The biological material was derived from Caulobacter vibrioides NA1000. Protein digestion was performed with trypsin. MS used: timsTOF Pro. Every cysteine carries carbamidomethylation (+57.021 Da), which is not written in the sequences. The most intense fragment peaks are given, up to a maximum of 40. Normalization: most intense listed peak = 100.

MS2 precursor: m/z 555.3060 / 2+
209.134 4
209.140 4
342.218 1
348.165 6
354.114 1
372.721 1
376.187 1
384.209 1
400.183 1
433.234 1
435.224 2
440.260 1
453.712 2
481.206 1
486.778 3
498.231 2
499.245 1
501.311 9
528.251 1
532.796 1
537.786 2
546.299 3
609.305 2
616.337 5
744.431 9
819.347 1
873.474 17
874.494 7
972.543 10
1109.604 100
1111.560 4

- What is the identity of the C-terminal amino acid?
  Arginine [R].

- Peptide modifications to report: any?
  No, there is none to report.

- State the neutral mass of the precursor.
  Result 1108.597 Da; calc: (m/z − 1.00728) × 2.

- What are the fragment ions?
  209.140  a2
348.165  b3-H2O
372.721  y7++
376.187  b7++
486.778  y9++
501.311  y5
546.299  p-H2O++
616.337  y6
744.431  y7
873.474  y8
972.543  y9
1109.604  p

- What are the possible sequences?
  HVEKDAALAR (firm, 99%)

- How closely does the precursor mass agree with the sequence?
  The m/z calculates to 555.3067, so the error is -1.3 ppm.

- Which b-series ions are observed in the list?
  b7.